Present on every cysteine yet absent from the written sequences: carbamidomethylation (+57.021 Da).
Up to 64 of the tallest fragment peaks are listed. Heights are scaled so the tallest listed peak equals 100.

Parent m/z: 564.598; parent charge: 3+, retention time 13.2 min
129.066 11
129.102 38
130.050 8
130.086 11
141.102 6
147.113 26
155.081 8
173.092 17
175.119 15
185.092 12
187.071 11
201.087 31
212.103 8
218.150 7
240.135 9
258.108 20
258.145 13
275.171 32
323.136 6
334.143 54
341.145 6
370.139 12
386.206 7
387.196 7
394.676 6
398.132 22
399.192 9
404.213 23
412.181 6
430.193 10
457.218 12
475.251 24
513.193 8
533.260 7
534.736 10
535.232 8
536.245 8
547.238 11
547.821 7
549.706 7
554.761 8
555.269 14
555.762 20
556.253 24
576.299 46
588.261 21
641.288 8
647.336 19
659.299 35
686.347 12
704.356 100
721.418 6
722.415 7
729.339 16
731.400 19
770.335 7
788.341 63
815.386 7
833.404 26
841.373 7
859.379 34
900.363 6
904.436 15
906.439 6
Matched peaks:
mz,ion
147.113,y1
218.150,y2
275.171,y3
404.213,y4
475.251,y5
576.299,y6
647.336,y7
704.356,y8
833.404,y9
904.436,y10
258.145,b2
173.092,b3^2
588.261,b6
659.299,b7
788.341,b8
394.676,b8^2
859.379,b9
430.193,b9^2
129.102,y1-H2O
130.086,y1-NH3
386.206,y4-H2O
686.347,y8-H2O
815.386,y9-H2O
240.135,b2-H2O
641.288,b7-H2O
770.335,b8-H2O
841.373,b9-H2O
129.066,int. GA
187.071,int. GE
201.087,int. AE
258.108,int. EGA
Interpretation: KESGEGAEAEGATAEGAK [99%]
Modified residues: none
Share of listed intensity explained: 65%
Species: Mus musculus
Measured neutral mass: 1690.772 Da
Order taken from the database: K1-E2, G4-G6

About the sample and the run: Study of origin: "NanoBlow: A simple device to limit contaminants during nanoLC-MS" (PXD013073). Species sampled: Mus musculus. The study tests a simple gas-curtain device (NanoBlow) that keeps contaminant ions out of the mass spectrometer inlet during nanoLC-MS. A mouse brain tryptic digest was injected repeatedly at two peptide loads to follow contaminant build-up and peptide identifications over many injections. Conditions of this sample: material: brain tryptic digest; dose: 100 ng peptide injected. The protease here was trypsin. Measured on Q Exactive (HCD).